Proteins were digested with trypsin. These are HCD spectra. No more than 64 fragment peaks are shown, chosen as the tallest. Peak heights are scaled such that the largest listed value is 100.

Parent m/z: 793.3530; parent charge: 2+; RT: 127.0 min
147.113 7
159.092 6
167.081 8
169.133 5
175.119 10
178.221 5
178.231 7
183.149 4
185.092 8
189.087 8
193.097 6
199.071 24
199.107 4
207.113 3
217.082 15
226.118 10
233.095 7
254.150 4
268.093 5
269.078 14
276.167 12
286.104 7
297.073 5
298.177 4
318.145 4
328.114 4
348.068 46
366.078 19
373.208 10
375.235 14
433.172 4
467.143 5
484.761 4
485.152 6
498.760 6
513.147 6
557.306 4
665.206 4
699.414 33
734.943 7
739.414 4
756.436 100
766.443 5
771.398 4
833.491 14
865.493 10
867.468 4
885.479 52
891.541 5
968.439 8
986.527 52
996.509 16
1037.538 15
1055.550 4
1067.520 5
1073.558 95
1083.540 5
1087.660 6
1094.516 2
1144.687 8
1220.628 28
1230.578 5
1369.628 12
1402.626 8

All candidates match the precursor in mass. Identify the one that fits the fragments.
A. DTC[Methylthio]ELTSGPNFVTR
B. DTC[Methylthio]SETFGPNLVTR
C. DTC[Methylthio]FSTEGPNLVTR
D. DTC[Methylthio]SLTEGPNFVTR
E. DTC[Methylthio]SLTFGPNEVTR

Answer: C
Matched b and y ions stand at 7 for A, 9 for B, 13 for C, 7 for D and 7 for E.

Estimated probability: 0.99
Matched peaks:
175.119	y1
189.087	a2
199.071	b2-H2O
217.082	b2
269.078	int(C[Methylthio]F-CO)
276.167	y2
297.073	int(C[Methylthio]F)
348.068	b3-H2O
366.078	b3
375.235	y3
484.761	y9-H2O++
485.152	a4
513.147	b4
699.414	y6
739.414	y7-NH3
756.436	y7
867.468	y8-H2O
885.479	y8
986.527	y9
1055.550	y10-H2O
1073.558	y10
1220.628	y11
1369.628	y12